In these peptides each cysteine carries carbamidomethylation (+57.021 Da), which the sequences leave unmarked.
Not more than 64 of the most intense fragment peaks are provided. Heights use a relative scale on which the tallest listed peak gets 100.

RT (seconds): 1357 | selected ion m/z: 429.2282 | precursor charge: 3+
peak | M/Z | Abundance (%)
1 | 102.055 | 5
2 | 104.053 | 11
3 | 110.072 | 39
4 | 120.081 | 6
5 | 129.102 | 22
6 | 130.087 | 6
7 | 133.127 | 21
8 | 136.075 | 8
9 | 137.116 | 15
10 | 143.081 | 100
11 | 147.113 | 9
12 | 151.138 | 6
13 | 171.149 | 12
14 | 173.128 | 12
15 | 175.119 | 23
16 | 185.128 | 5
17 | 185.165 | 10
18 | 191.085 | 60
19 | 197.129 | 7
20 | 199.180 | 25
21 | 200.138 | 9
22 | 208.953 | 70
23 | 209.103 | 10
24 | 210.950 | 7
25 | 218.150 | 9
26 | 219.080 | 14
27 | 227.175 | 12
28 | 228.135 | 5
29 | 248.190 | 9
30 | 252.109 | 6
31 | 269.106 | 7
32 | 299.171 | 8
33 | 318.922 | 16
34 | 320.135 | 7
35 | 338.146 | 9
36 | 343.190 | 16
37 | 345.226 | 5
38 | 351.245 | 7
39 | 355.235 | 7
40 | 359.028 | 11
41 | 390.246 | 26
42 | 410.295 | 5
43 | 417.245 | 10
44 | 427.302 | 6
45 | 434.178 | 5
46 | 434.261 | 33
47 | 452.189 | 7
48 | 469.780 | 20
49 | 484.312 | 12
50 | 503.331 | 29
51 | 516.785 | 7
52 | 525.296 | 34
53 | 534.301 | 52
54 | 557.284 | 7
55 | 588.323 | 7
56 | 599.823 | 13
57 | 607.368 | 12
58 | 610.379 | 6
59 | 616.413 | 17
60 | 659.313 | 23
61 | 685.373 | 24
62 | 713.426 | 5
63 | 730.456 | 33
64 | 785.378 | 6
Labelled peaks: 102.055: immonium E, 104.053: immonium M, 110.072: immonium H, 175.119: y1, 191.085: a2, 219.080: b2, 320.135: internal EAH-H2O, 338.146: internal EAH, 390.246: y3, 434.261: y7^2, 452.189: internal EAHN, 469.780: y8^2, 503.331: y4, 525.296: y9-H2O^2, 534.301: y9^2, 599.823: y10^2, 616.413: y5, 713.426: y6-NH3, 730.456: y6
Top candidate: SMEAHNILSKR
Certainty: 0.99
PTMs: none; Monoisotopic mass: 1284.6609 Da; Matched intensity: 42%; Protein: RNA polymerase II subunit A C-terminal domain phosphatase SSU72 (SSU72, Q9NP77); Location: 19-29; Taxon: Homo sapiens

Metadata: Sample source (organism): Homo sapiens. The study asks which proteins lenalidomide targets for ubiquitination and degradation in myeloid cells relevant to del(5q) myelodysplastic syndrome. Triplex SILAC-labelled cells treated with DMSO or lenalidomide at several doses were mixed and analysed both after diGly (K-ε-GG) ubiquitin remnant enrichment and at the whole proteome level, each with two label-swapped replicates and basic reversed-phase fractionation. The sample: extract: whole proteome; method: triplex SILAC (light/medium/heavy), basic reversed-phase fractionation, Q Exactive; silac mix: light DMSO, medium lenalidomide 1 uM, heavy lenalidomide 10 uM; fraction: 02. Digestion protease: trypsin. MS2 fragmentation method: HCD.